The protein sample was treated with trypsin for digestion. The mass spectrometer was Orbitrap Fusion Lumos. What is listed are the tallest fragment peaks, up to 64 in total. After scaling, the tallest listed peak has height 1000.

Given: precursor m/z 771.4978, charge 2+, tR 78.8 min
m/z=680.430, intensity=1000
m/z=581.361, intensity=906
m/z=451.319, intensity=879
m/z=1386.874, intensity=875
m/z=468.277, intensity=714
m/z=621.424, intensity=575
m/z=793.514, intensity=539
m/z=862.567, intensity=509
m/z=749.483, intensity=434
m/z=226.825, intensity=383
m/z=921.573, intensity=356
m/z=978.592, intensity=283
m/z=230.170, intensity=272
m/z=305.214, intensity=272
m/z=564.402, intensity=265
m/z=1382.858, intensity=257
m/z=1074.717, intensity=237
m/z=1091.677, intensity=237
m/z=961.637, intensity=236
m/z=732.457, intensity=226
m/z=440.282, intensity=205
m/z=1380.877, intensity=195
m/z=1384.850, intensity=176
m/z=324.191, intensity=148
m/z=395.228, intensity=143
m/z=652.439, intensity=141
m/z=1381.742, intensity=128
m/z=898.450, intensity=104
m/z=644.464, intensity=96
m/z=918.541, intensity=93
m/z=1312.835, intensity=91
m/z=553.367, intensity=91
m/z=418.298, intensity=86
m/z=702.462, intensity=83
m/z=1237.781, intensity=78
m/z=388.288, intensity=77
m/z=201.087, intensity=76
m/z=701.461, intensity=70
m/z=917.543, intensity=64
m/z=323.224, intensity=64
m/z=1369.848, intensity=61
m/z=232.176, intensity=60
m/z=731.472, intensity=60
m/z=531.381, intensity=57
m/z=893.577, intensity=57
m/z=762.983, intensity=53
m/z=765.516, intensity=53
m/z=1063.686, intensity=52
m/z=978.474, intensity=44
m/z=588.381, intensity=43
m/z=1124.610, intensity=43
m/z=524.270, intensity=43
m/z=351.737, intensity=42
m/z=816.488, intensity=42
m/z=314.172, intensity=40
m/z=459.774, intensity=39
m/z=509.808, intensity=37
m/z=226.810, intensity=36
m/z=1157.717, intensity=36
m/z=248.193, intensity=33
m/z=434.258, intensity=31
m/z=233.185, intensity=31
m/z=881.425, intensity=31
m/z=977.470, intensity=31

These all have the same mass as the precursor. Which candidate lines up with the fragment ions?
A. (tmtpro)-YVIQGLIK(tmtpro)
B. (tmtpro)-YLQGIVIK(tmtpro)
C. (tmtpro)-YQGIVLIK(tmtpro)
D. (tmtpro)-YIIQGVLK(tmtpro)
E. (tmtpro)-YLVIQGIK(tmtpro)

Best fit: E

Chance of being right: 99%
Peak assignments: 305.214 whole tag, 440.282 a1, 451.319 y1, 468.277 b1, 553.367 a2, 564.402 y2, 581.361 b2, 621.424 y3, 652.439 a3, 680.430 b3, 731.472 y4-H2O, 732.457 y4-NH3, 749.483 y4, 762.983 parent-NH3++, 765.516 a4, 793.514 b4, 862.567 y5, 893.577 a5, 921.573 b5, 961.637 y6, 978.592 b6, 1063.686 a7, 1074.717 y7, 1091.677 b7